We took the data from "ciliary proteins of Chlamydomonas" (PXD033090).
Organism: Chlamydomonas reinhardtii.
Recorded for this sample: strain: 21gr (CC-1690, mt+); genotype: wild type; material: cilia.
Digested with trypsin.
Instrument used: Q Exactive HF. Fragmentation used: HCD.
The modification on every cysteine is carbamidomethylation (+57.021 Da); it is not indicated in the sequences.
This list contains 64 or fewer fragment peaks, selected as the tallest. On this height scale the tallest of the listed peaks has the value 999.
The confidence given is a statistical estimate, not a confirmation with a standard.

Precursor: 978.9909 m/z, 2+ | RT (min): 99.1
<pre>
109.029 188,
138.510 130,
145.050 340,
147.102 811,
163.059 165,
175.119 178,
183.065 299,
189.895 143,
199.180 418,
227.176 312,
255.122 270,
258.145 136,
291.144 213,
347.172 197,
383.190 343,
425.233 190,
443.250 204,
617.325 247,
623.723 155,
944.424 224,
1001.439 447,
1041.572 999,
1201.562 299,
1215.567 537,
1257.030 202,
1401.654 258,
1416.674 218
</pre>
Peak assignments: 617.325 (y5); 944.424 (y8 +PDD); 1001.439 (y9 +G); 1201.562 (y11 +TV); 1401.654 (y13 +AE); 227.176 (b2 +LI); 443.250 (b4 +ES); 258.145 (y2-NH3); 425.233 (b4-H2O); 199.180 (a2)
Sequences that fit:
1. LIESLAETVGPDDENVQK	highly likely
PTMs: none
Elemental formula: C83H137N21O33
Precursor error: -0.8 ppm
Explained intensity: 34%
Backbone bonds with an ion: 7 of 17
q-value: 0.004
Protein: Uncharacterized protein (CHLRE_03g156700v5, A0A2K3DW27)
Location: 1100-1117
Species: Chlamydomonas reinhardtii
Neutral mass: 1955.967 Da
Residues the ladder does not order: E3-S4, A6-E7, T8-V9, P11-D13, E14-K18